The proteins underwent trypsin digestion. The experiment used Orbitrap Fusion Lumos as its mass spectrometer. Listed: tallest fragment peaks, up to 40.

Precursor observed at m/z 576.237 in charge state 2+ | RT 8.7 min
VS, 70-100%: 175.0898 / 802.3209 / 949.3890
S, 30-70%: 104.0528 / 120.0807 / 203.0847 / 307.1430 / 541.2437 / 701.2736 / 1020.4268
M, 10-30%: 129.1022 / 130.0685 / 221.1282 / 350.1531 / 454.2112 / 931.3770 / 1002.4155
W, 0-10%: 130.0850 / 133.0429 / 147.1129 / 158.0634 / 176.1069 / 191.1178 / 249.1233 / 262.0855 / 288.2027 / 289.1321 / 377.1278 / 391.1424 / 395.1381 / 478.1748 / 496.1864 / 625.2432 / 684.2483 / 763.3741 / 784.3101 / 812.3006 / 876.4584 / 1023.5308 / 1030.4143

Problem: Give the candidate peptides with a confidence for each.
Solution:
  MAFTC[Carbamidomethyl]SFC[Carbamidomethyl]K, probability 0.99

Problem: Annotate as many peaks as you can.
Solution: 949.3890 is y7, 802.3209 is y6, 175.0898 is a2, 701.2736 is y5, 1020.4268 is y8, 120.0807 is F immonium, 203.0847 is b2, 307.1430 is y2, 104.0528 is M immonium, 541.2437 is y4, 931.3770 is y7-H2O, 454.2112 is y3, 1002.4155 is y8-H2O, 221.1282 is internal FT-CO, 350.1531 is b3, 129.1022 is y1-H2O, 249.1233 is internal FT, 147.1129 is y1, 133.0429 is C(cam) immonium, 395.1381 is internal C[Carbamidomethyl]SF, 262.0855 is internal TC[Carbamidomethyl], 289.1321 is y2-H2O, 496.1864 is internal FTC[Carbamidomethyl]S, 684.2483 is y5-NH3, 784.3101 is y6-H2O, 130.0850 is y1-NH3, 377.1278 is internal C[Carbamidomethyl]SF-H2O

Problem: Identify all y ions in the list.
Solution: y1, y2, y3, y4, y5, y6, y7 and y8.